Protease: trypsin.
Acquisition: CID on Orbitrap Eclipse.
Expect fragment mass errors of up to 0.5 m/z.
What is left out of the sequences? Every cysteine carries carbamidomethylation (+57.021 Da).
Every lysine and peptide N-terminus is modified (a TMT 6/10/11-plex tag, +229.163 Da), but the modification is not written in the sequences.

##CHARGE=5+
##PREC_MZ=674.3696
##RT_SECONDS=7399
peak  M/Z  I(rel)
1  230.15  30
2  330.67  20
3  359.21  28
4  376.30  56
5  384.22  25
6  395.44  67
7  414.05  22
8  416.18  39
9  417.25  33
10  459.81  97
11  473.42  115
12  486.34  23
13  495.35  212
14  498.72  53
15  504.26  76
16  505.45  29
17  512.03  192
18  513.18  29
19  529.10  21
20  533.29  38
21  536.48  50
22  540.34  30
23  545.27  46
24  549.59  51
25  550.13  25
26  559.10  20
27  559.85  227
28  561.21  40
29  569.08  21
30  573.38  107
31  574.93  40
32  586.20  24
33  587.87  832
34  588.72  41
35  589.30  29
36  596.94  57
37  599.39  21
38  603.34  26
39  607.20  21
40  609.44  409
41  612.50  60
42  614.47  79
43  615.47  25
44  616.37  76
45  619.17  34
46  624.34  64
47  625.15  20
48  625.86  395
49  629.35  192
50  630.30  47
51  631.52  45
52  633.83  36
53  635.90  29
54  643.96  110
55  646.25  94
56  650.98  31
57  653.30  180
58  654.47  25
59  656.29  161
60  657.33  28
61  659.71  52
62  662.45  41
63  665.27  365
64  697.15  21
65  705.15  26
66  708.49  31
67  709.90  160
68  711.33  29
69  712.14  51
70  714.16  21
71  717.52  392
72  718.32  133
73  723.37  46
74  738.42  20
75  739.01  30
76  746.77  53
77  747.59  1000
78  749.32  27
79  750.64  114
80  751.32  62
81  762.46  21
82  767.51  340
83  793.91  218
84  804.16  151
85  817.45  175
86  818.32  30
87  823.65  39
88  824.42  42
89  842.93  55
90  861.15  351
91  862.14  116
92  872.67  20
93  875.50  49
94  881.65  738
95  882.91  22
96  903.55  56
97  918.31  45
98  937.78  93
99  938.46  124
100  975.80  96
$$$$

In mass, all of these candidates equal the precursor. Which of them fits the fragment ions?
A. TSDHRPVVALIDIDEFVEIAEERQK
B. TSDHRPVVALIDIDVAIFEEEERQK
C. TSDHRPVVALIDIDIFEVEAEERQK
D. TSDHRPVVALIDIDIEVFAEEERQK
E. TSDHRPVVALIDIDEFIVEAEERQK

Candidate C.

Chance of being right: 99%
Peak identities: 747.59: y10(2+) | 881.65: b14(2+) | 609.44: y8(2+) | 625.86: b15(3+) | 767.51: b12(2+) | 559.85: y7(2+) | 793.91: b19(3+) | 495.35: y6(2+) | 512.03: b7(2+) or b12(3+) | 653.30: b10(2+) or b4-NH3 | 817.45: b20(3+) | 709.90: b11(2+) | 804.16: y11(2+) | 938.46: b15(2+) | 459.81: y5(2+) | 975.80: y14(2+) | 504.26: y2 | 376.30: y1 | 533.29: b3 | 505.45: y2+i